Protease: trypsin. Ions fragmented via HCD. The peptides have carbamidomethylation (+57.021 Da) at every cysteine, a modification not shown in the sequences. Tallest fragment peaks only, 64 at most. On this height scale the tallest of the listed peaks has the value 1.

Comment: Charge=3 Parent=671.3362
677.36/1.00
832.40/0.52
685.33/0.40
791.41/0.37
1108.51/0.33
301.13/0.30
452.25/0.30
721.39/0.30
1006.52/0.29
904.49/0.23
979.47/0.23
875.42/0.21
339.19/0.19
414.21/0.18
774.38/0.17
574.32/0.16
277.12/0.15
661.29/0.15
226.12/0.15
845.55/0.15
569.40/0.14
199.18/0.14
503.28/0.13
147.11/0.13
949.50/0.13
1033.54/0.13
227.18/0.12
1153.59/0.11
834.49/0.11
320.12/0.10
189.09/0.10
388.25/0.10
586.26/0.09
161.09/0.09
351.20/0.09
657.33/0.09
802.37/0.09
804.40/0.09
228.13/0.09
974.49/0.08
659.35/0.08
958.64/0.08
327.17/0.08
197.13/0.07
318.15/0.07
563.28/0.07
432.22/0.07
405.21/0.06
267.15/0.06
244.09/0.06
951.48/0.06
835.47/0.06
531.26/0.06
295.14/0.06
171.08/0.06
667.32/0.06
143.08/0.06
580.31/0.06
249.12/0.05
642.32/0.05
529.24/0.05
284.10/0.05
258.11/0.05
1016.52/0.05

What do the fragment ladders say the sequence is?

Precursor (3+) at m/z 671.3362: neutral mass 2010.987 Da.

With water plus a proton (19.018) as the starting point, the y ladder from the C-terminus reads:
y1 147.11: +128.09 = K
y3 351.20: +204.09 = perhaps F + G (order unknown)
y4 452.25: +101.05 = T
y5 580.31: +128.06 = Q
y6 677.36: +97.05 = P
y7 791.41: +114.05 = N
y8 904.49: +113.08 = L/I
y9 1033.54: +129.05 = E
From the final y ion to the whole peptide (MH+): 978.45 = residues not identified by this step

b-ion ladder, read starting at the N-terminus, from a single proton (1.007):
b2 301.13: +300.12 = perhaps H + Y, or N + W (order unknown)
b3 414.21: +113.08 = L/I
b4 529.24: +115.03 = maybe D
b5 586.26: +57.02 = G
b6 685.33: +99.07 = V
b7 832.40: +147.07 = F
b8 979.47: +147.07 = F
b9 1108.51: +129.04 = E

What the steps support is (300.12 Da)L(115.03 Da)GVFFELNPQT(204.09 Da)K; they leave the rest open. Each L may be isoleucine.

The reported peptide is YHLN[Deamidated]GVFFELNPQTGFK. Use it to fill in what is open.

300.12 = YH (calculated 300.122)
115.03 = N[Deamidated] (calculated 115.027)
204.09 = GF (calculated 204.090)
Its calculated mass is 2010.984 Da, and the precursor gives 2010.987.

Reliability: 99%
Fragment annotation:
ion	m/z
y6	677.36
b7	832.40
b6	685.33
y7	791.41
b9	1108.51
b2	301.13
y4	452.25
y8	904.49
b8	979.47
y6 2+	339.19
b3	414.21
y7-NH3	774.38
int(FE)	277.12
int(PQ)	226.12
y1	147.11
y9	1033.54
b5	586.26
y3	351.20
a6	657.33
a7	804.40
int(LN)	228.13
y6-H2O	659.35
int(PQT)	327.17
y5-NH3	563.28
int(FF-CO)	267.15
a8	951.48
int(PQTGF)	531.26
int(FF)	295.14
b6-H2O	667.32
y5	580.31
int(FE-CO)	249.12
b4	529.24